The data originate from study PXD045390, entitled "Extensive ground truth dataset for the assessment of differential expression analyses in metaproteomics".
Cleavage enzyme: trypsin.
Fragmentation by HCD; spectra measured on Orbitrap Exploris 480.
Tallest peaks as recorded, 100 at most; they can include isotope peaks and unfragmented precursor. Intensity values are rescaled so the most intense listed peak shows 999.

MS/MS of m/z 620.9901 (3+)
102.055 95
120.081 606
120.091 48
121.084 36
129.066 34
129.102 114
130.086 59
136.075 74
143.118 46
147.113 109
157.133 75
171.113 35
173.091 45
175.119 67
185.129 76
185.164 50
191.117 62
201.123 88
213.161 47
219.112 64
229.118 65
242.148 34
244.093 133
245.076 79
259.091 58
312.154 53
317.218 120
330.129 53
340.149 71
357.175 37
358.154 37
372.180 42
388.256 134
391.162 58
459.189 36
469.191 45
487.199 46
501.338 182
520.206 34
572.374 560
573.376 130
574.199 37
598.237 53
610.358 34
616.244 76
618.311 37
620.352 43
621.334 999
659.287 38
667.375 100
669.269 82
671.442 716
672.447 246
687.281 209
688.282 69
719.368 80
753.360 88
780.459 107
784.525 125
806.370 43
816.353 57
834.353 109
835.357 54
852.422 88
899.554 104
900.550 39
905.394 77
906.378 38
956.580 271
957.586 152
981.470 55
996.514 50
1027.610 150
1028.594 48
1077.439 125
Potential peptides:
1) EDIEEAFAGDIVALAGLK | 99%
Monoisotopic mass: 1859.9517 Da
Bond coverage: 15 of 17
Precursor neutral mass: 1859.948 Da
Fragment assignments:
671.442 → y7+
120.081 → immonium F
572.374 → y6+
956.580 → y10+
672.447 → y7+ M+1
687.281 → b6+
501.338 → y5+
957.586 → y10+ M+1
1027.610 → y11+
388.256 → y4+
244.093 → internal AGD
573.376 → y6+ M+1
784.525 → y8+
1077.439 → b10+
317.218 → y3+
129.102 → y1-H2O+
834.353 → b7+
147.113 → y1+
899.554 → y9+
102.055 → a1+
201.123 → internal DI-CO
669.269 → b6-H2O+
245.076 → b2+
905.394 → b8+
185.129 → internal AL
616.244 → b5+
157.133 → internal AL-CO
340.149 → b3-H2O+
688.282 → b6+ M+1
229.118 → internal DI
219.112 → internal AF
191.117 → internal AF-CO
130.086 → y1-NH3+
259.091 → internal EE
391.162 → internal FAGD
835.357 → b7+ M+1
330.129 → internal EEA
598.237 → b5-H2O+
185.164 → internal IV-CO
213.161 → internal IV
487.199 → b4+
143.118 → internal VA-CO
469.191 → b4-H2O+
900.550 → y9+ M+1
659.287 → a6+
358.154 → b3+
357.175 → internal AGDI
121.084 → immonium F M+1
171.113 → internal VA
129.066 → internal AG
242.148 → internal LAG